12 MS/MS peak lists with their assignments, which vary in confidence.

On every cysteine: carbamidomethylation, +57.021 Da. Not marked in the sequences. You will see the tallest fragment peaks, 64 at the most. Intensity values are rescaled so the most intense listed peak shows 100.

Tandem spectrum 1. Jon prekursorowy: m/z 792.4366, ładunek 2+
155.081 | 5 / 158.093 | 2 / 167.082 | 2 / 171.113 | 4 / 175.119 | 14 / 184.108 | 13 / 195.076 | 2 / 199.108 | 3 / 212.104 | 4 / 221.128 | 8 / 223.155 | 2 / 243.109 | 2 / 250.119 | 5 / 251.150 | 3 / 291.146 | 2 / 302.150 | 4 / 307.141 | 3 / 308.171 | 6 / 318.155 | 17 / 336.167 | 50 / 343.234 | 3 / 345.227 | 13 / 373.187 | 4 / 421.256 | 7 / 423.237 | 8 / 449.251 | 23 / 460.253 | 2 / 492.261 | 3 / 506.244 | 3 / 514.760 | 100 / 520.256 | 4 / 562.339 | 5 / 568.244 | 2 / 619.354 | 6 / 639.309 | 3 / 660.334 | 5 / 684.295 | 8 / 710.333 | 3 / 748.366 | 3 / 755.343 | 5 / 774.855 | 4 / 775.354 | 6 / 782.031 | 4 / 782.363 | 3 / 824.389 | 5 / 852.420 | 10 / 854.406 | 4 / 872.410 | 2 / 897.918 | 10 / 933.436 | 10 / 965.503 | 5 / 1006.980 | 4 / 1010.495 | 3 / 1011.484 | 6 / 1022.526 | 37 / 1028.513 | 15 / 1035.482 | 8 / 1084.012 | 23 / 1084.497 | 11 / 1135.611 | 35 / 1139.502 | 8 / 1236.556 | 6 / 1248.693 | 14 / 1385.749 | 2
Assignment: TPHVPYRESKLTR - fairly confident
Monoisotopic mass: 1582.8580 Da
Bonds covered: 3 of 12
Protein: Kinesin-like protein KIF11 (KIF11, P52732)
Annotated peaks:
158.093: y1-NH3
171.113: a2
175.119: y1
199.108: b2
308.171: a3
318.155: b3-H2O
336.167: b3
1248.693: y10
1385.749: y11

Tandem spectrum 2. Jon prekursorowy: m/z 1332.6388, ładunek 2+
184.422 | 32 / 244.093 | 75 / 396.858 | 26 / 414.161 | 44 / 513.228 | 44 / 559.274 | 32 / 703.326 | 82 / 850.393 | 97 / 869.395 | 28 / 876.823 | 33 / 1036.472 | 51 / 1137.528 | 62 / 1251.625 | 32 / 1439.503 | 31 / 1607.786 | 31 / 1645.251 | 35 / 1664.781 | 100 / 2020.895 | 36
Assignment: NETSVIDQIGEDLLTWFSGPGEEK - fairly confident
Monoisotopic mass: 2663.2603 Da
Bonds covered: 7 of 23
Protein: Rho guanine nucleotide exchange factor 12 (ARHGEF12, Q9NZN5)
Annotated peaks:
244.093: b2
414.161: b4-H2O
513.228: b5-H2O
559.274: y5
703.326: y7
850.393: y8
869.395: b8-H2O
1036.472: y9
1137.528: y10
1664.781: y15

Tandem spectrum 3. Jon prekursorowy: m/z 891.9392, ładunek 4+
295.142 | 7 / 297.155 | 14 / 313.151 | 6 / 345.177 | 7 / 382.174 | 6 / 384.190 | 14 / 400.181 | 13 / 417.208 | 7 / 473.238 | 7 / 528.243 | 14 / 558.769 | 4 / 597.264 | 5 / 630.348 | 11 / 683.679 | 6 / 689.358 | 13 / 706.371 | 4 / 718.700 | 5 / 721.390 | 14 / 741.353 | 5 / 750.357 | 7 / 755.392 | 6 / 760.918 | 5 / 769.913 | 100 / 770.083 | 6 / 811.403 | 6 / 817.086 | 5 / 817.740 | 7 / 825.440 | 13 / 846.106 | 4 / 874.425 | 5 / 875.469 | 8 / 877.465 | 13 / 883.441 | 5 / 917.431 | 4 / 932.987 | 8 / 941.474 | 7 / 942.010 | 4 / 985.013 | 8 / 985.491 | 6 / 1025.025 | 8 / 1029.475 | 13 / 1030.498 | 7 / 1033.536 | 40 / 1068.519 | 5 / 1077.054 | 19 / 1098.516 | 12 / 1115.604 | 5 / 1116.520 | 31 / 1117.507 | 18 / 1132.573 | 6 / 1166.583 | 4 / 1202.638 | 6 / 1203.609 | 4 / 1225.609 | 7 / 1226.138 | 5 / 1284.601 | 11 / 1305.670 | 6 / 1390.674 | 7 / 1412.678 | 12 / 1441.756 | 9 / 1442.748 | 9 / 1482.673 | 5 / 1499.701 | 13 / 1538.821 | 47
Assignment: TKDQPDGSSLSPAQSPSQSQPPAASSLREPGLESK - fairly confident
Monoisotopic mass: 3563.7340 Da
Bonds covered: 16 of 34
Protein: Myosin phosphatase Rho-interacting protein (MPRIP, Q6WCQ1)
Annotated peaks:
295.142: internal-QSP-H2O
297.155: internal-PAQ
313.151: internal-QSP
345.177: b3
384.190: internal-SPAQ
400.181: internal-QSPS
473.238: b4
528.243: internal-PSQSQ
558.769: b11 2+
630.348: y6
689.358: y20 3+
721.390: y14 2+
741.353: b15-H2O 2+
750.357: b15 2+
760.918: y15-H2O 2+
769.913: y15 2+
817.086: y24 3+
825.440: y16-NH3 2+
846.106: y25 3+
877.465: y17 2+
932.987: y18-NH3 2+
941.474: y18 2+
985.013: y19 2+
1025.025: y20-NH3 2+
1029.475: b10
1030.498: b31 3+
1033.536: y20 2+
1068.519: y21-NH3 2+
1077.054: y21 2+
1098.516: b11-H2O
1115.604: y10
1116.520: b11
1132.573: y22-NH3 2+
1202.638: y11
1284.601: b13
1412.678: b14
1441.756: y14
1442.748: y14 13C
1482.673: b15-NH3
1499.701: b15
1538.821: y15

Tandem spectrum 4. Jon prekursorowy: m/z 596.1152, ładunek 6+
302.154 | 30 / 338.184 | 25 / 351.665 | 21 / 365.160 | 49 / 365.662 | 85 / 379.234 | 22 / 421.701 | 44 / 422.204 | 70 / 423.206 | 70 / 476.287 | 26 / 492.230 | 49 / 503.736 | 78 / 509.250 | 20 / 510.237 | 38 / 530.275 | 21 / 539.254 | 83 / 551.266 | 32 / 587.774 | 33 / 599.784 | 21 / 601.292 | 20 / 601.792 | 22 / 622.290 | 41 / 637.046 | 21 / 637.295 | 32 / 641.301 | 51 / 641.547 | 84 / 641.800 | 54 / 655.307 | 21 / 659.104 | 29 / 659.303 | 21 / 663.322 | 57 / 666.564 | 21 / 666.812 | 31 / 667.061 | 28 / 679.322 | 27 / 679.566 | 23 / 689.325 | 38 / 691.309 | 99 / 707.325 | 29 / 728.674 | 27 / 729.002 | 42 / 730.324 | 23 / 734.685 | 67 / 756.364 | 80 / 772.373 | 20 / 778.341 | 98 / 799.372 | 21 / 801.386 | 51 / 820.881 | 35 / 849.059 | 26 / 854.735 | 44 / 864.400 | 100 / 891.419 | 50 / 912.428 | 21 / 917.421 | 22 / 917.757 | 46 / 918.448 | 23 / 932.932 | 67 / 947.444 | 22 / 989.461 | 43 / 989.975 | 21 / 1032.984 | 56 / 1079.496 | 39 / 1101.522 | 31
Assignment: LAPPPMSQSTCSLHSIHSEWQERPLCEHTR - confident
Monoisotopic mass: 3570.6555 Da
Bonds covered: 15 of 29
Protein: Protein ITPRID2 (ITPRID2, P28290)
Annotated peaks:
338.184: internal-SLH
379.234: b4
423.206: internal-PPPM
476.287: b5
510.237: internal-PPPMS
622.290: y14 3+
663.322: y10 2+
734.685: y17 3+
756.364: y11 2+
772.373: y18 3+
801.386: y19 3+
820.881: y12 2+
854.735: y20 3+
864.400: y13 2+
912.428: y7
917.421: y22 3+
917.757: y22 3+ 13C
932.932: y14 2+
989.461: y15 2+
1032.984: y16 2+
1101.522: y17 2+

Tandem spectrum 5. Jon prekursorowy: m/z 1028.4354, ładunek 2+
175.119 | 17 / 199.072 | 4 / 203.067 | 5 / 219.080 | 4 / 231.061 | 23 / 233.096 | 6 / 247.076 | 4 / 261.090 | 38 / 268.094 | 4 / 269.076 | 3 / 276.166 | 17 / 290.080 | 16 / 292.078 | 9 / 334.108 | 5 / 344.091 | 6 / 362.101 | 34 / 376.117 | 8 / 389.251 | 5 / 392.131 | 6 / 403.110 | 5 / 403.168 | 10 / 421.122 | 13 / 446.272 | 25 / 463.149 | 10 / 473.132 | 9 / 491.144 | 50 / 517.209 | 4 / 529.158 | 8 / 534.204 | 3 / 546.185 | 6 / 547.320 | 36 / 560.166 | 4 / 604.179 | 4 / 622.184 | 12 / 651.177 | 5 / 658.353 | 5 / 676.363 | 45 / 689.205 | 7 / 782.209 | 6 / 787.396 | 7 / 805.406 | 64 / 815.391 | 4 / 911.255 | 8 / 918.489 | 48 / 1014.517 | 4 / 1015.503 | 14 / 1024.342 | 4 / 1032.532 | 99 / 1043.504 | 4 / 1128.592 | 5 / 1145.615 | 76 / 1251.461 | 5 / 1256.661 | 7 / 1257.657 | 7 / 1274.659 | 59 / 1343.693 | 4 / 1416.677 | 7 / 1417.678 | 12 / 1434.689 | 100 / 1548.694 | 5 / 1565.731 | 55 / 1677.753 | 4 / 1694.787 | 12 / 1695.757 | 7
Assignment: DDMEMCELNLEETGLTR - confident
Monoisotopic mass: 2054.8595 Da
Bonds covered: 15 of 16
Protein: Unconventional myosin-VI (MYO6, Q9UM54)
Annotated peaks:
175.119: y1
203.067: a2
219.080: internal-DM-CO
231.061: b2
233.096: internal-ME-CO
247.076: internal-DM
261.090: internal-ME
276.166: y2
290.080: internal-CE
292.078: internal-MC
334.108: a3
344.091: b3-H2O
362.101: b3
376.117: internal-DME
389.251: y3
392.131: internal-MEM
403.110: internal-EMC-H2O
403.168: internal-CEL
421.122: internal-EMC
446.272: y4
463.149: a4
473.132: b4-H2O
491.144: b4
517.209: internal-CELN
534.204: internal-MCEL
547.320: y5
604.179: b5-H2O
622.184: b5
658.353: y6-H2O
676.363: y6
782.209: b6
787.396: y7-H2O
805.406: y7
911.255: b7
918.489: y8
1014.517: y9-H2O
1015.503: y9-NH3
1024.342: b8
1032.532: y9
1128.592: y10-NH3
1145.615: y10
1251.461: b10
1274.659: y11
1416.677: y12-H2O
1434.689: y12
1548.694: y13-NH3
1565.731: y13
1677.753: y14-NH3
1694.787: y14

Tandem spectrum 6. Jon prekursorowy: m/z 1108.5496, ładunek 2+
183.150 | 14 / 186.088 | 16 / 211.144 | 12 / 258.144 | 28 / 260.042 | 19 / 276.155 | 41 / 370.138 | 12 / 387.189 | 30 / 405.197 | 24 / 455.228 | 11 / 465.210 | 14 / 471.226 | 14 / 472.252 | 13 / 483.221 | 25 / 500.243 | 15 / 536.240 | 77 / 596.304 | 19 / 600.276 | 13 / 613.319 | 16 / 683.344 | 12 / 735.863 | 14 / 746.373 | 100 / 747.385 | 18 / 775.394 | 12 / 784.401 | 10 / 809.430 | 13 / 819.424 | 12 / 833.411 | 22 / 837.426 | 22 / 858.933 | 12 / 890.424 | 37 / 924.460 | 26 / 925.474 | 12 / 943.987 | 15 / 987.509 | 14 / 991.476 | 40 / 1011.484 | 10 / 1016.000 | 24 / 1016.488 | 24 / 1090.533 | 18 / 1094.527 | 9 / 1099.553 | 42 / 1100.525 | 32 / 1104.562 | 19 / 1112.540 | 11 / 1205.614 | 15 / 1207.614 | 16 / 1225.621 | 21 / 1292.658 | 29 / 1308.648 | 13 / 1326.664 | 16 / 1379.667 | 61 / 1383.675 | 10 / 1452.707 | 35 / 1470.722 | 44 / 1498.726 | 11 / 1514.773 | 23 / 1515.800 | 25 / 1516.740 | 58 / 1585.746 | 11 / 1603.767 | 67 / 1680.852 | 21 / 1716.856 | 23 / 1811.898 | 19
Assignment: KDNQTLSHSLKM(ox)ADQNLEK - leaning; KDNQTLHSSLKM(ox)ADQNLEK - doubtful
The order of two neighbouring residues is in doubt.
Annotated peaks (first sequence):
258.144: y2-H2O
276.155: y2
613.319: y5-H2O
683.344: b6-NH3
735.863: b13 2+
746.373: y6
924.460: b8
1011.484: b9
1099.553: prec-H2O 2+
1205.614: y10
1292.658: y11
1452.707: b13-H2O
1470.722: b13
1498.726: y13-H2O
1516.740: y13
1585.746: b14

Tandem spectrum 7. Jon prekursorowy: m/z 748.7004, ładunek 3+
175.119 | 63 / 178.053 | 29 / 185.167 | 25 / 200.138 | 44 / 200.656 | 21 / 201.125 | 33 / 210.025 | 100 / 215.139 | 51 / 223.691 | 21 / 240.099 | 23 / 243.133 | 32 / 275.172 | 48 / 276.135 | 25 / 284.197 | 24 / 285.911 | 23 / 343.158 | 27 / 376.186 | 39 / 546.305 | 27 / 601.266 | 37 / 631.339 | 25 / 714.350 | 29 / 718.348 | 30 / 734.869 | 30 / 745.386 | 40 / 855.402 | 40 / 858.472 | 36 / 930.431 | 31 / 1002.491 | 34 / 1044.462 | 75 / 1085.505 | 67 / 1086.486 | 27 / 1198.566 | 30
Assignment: NRENSLTDNLNDLNNELQK - fairly confident
Monoisotopic mass: 2243.0778 Da
Bonds covered: 8 of 18
Protein: Centrosomal protein of 290 kDa (CEP290, O15078)
Annotated peaks:
275.172: y2
601.266: b5
631.339: y5
714.350: b6
745.386: y6
855.402: b15-H2O 2+
858.472: y7
930.431: b8
1044.462: b9

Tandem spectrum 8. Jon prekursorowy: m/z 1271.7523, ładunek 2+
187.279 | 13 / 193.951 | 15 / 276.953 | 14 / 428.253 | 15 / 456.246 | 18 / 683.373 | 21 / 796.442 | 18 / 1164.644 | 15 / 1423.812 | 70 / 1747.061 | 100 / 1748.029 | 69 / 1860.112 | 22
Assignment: GIEGVQVIPLIPGAGEIIIADNIIK - tentative
Annotated peaks:
428.253: a5
456.246: b5
683.373: b7
796.442: b8
1423.812: y14
1747.061: y17
1860.112: y18

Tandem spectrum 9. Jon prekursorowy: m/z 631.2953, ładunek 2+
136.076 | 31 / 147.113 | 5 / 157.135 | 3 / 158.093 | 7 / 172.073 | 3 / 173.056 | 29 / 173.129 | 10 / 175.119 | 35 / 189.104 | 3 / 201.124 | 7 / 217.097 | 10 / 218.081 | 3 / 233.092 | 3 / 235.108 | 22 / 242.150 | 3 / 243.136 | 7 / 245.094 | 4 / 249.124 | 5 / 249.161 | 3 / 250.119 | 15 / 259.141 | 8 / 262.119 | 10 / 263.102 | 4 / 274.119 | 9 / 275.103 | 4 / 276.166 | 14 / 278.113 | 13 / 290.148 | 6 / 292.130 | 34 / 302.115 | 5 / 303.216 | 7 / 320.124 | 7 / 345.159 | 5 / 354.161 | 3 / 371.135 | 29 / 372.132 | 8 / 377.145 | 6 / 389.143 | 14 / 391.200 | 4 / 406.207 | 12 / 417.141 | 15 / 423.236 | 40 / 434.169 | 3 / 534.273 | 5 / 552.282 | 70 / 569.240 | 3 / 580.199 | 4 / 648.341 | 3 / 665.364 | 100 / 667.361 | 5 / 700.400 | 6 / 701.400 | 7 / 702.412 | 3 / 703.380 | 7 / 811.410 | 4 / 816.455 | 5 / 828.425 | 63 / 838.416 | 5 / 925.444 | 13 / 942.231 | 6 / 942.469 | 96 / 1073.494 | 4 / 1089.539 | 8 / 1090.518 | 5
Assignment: GDFNYLEEFK - fairly confident
Monoisotopic mass: 1260.5663 Da
Bonds covered: 7 of 9
Protein: Spatacsin (SPG11, Q96JI7)
Annotated peaks:
136.076: immonium Y
147.113: y1
173.056: b2
235.108: internal-DF-CO
243.136: internal-LE
262.119: internal-FN
263.102: internal-DF
292.130: a3
302.115: b3-H2O
320.124: b3
391.200: internal-NYL
406.207: y3-NH3
417.141: b4-NH3
423.236: y3
434.169: b4
552.282: y4
580.199: b5-NH3
648.341: y5-NH3
665.364: y5
811.410: y6-NH3
828.425: y6
925.444: y7-NH3
942.469: y7
1089.539: y8

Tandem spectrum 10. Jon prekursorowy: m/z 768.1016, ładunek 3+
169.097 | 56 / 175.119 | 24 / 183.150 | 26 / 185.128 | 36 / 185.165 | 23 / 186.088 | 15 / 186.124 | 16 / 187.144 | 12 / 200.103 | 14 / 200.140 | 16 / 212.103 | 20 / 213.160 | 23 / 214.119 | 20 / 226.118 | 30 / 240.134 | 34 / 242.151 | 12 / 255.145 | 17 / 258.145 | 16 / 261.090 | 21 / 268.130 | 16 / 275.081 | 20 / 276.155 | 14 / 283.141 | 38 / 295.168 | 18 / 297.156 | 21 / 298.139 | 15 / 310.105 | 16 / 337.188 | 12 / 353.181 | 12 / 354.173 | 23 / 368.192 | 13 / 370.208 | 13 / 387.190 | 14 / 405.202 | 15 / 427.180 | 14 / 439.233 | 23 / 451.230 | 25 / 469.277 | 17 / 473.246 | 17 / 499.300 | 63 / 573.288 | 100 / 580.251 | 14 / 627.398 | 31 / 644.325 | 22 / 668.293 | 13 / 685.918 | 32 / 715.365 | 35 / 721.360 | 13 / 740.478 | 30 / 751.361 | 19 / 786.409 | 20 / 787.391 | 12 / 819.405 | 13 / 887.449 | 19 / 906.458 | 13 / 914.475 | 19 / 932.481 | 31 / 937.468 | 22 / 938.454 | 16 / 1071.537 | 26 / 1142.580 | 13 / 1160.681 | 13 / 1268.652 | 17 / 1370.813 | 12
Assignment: (pyro)-QELLQHSLPLGSYLLKPVQR - fairly confident
Monoisotopic mass: 2301.2845 Da
Bonds covered: 8 of 19
Protein: Pleckstrin homology domain-containing family G member 3 (PLEKHG3, A1L390)
Annotated peaks:
175.119: y1
240.134: internal-LGS-H2O
258.145: internal-LGS
354.173: b3
499.300: y4
627.398: y5
685.918: y12 2+
740.478: y6
819.405: b7
914.475: b8-H2O
932.481: b8
1160.681: y10
1268.652: b12-H2O
1370.813: y12

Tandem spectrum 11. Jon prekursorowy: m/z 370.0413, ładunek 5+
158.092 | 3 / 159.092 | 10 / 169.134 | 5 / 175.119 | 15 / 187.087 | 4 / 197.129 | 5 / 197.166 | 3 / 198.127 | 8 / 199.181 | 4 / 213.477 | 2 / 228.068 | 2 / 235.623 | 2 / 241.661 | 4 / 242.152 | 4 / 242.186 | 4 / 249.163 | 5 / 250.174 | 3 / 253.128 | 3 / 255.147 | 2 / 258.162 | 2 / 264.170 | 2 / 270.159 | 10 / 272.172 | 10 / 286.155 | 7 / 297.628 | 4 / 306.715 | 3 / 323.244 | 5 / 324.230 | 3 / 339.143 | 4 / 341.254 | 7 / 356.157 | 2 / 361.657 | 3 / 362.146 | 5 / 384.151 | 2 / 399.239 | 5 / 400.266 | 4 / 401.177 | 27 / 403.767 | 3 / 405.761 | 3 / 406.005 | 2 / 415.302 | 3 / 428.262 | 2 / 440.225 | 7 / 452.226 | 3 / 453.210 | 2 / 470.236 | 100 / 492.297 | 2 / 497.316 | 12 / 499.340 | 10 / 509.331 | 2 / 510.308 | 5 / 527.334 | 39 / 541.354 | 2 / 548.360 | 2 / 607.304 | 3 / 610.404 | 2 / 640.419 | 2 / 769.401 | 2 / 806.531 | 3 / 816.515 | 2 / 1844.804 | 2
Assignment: ILIRPTAFKPVLPKPR - fairly confident
Monoisotopic mass: 1845.1716 Da
Bonds covered: 7 of 15
Protein: Leucine zipper putative tumor suppressor 2 (LZTS2, Q9BRK4)
Annotated peaks:
158.092: y1-NH3
175.119: y1
199.181: a2
249.163: y4 2+
255.147: y2-NH3
272.172: y2
400.266: y3
403.767: y7 2+
497.316: y4
541.354: y9 2+
610.404: y5
806.531: y7

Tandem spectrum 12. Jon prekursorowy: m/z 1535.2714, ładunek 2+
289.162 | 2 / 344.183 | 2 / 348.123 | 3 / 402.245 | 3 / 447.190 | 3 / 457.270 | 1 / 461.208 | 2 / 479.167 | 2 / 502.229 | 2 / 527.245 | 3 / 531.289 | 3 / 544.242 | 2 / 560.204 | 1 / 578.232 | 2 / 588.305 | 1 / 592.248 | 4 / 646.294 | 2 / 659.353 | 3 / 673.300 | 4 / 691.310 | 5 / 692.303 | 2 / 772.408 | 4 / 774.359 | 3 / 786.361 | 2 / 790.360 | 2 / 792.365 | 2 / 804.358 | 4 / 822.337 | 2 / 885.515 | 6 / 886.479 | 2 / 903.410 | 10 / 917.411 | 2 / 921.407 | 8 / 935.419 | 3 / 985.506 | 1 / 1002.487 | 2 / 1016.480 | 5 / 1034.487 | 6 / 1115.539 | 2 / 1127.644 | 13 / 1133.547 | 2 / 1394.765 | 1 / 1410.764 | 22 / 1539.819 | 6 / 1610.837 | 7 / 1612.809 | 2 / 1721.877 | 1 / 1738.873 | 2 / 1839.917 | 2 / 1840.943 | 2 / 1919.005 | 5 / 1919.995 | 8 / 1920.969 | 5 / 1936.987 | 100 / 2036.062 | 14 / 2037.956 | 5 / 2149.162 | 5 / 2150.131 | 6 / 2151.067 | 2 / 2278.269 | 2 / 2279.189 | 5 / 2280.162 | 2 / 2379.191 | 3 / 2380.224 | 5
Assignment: VMSEMLTELVPTQAEPADLELLQELNR - confident
Monoisotopic mass: 3068.5410 Da
Bonds covered: 18 of 26
Protein: Target of Myb1 membrane trafficking protein (TOM1, O60784)
Annotated peaks:
289.162: y2
344.183: internal-LTE
348.123: internal-MSE
402.245: y3
447.190: b4
461.208: internal-SEML
527.245: internal-PTQAE
531.289: y4
578.232: b5
659.353: y5
673.300: b6-H2O
691.310: b6
774.359: b7-H2O
792.365: b7
885.515: y7
903.410: b8-H2O
921.407: b8
1016.480: b9-H2O
1034.487: b9
1115.539: b10-H2O
1127.644: y9
1133.547: b10
1410.764: y12
1539.819: y13
1610.837: y14
1721.877: y15-NH3
1738.873: y15
1839.917: y16
1919.005: y17-H2O
1919.995: y17-NH3
1936.987: y17
2036.062: y18
2037.956: b19-H2O
2149.162: y19

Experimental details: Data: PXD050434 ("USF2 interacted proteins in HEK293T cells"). The sample was sourced from Homo sapiens. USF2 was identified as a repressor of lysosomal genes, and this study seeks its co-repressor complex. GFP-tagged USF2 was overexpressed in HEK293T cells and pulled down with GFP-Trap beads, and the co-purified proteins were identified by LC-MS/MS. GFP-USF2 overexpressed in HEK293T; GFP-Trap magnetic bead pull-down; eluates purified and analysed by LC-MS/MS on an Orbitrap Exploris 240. Sample details: strain: HEK293T; material: cells; genotype: overexpression of GFP-USF2; treatment: GFP-Trap pull-down (bait GFP-USF2); extract: GFP-Trap eluate. enzyme=trypsin. Setup: Orbitrap Exploris 240, HCD.